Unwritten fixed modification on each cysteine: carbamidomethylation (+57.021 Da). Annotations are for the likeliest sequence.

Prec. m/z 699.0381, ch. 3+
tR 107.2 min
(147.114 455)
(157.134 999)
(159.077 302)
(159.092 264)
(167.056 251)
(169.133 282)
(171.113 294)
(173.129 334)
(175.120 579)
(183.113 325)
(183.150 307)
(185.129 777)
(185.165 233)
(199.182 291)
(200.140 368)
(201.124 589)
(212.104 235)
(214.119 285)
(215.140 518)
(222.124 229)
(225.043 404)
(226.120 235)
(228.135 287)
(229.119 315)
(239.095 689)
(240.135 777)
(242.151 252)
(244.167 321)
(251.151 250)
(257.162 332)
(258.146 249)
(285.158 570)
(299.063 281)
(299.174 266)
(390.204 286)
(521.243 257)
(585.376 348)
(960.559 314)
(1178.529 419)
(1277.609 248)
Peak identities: 147.114 y1 | 157.134 a2 | 185.129 b2 | 214.119 int(GGV) | 228.135 int(GVA) | 242.151 b3 | 258.146 y2-H2O | 285.158 int(AGGV) | 299.174 b4 | 390.204 y3 | 521.243 y4 | 1178.529 y11 | 1277.609 y12
Best match: LAGGVAVIHVGAATEVEMNEK (0.90)
Modifications: none; Calculated mass: 2094.0779 Da; Precursor mass error: +6.9 ppm; Explained intensity: 36%; Bond coverage: 8 of 20; Taxon: Kuenenia stuttgartiensis; Order taken from the database: L1-A2, V5-H9, G11-E17, N19-E20

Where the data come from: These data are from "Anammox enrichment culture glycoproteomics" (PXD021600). The study's record names Candidatus Kuenenia stuttgartensis and Candidatus Brocadia sapporoensis. Bead-beating lysis, TCA precipitation, reduction/alkylation, trypsin digestion, HLB desalting, optional ZIC glycopeptide enrichment or in-gel digestion; nanoLC C18 on Q Exactive Plus, DDA top10 (MS2 17K or 140K resolution). Recorded for this sample: material: enrichment culture biomass. The peptides come from proteins digested with trypsin. The experiment used HCD for fragmentation.